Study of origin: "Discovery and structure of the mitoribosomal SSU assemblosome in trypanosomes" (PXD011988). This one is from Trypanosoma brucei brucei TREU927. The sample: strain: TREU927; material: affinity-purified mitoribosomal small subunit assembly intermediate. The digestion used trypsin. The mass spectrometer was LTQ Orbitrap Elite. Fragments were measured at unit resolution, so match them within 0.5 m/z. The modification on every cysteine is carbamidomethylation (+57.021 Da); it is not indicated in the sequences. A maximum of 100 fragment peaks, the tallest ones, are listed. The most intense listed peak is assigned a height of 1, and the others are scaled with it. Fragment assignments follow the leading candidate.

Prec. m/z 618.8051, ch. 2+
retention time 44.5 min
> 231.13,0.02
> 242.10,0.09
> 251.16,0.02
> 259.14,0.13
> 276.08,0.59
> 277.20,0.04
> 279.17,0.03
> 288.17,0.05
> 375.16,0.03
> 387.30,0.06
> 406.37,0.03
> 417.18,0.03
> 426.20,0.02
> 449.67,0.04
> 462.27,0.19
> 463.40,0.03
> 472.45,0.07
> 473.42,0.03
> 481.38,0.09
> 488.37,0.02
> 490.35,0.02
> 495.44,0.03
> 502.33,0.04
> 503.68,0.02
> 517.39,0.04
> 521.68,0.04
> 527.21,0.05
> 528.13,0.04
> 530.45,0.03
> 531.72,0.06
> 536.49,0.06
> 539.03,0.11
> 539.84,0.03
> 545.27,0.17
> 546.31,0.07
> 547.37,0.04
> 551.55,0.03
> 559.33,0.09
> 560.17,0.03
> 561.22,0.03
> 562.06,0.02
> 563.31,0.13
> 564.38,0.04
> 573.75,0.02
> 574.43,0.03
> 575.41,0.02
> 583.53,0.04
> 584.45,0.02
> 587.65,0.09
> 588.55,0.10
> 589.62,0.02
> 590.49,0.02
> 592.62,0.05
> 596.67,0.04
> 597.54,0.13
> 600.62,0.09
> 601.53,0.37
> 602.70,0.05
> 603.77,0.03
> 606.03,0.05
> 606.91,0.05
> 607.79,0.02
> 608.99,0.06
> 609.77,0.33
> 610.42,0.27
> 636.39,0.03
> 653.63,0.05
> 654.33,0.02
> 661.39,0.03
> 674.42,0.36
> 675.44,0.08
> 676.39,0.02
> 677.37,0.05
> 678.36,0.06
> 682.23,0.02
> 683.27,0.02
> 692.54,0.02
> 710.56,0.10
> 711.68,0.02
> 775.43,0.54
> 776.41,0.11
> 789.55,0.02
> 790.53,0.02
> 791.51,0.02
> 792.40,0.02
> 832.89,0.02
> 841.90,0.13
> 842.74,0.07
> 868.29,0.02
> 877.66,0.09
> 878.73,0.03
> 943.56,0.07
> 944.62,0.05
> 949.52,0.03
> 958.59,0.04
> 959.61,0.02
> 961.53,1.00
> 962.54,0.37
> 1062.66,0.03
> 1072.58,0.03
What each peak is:
m/z 288.17: y2+ +LR
m/z 387.30: y3+ +V
m/z 502.33: y4+ +D
m/z 559.33: y5+ +G
m/z 674.42: y6+ +N(+0.98)
m/z 775.43: y7+ +T
m/z 961.53: y8+ +W
m/z 481.38: y8++
m/z 276.08: b2+ +FQ
m/z 462.27: b3+ +W
m/z 563.31: b4+ +T
m/z 678.36: b5+ +N(+0.98)
m/z 949.52: b8+ +GDV
m/z 1062.66: b9+ +L
m/z 943.56: y8-H2O+
m/z 1072.58: y9-NH3+
m/z 259.14: b2-NH3+
m/z 545.27: b4-H2O+
m/z 661.39: b5-NH3+
m/z 609.77: parent-H2O++
m/z 463.40: b3+ isotope
m/z 560.17: y5+ isotope
m/z 564.38: b4+ isotope
m/z 675.44: y6+ isotope
m/z 776.41: y7+ isotope
m/z 944.62: y8-H2O+ isotope
m/z 962.54: y8+ isotope
Best candidate: FQWTN(+0.98)GDVLR - 99%
Formula: C56H81N15O17; Theoretical neutral mass: 1235.5935 Da; Bonds covered: 8 of 9; Protein: rRNA adenine N(6)-methyltransferase (Tb10.70.3680, Q38BN0); Protein positions: 144-153; Species: Trypanosoma brucei; Order not fixed by the main ion series: F1-Q2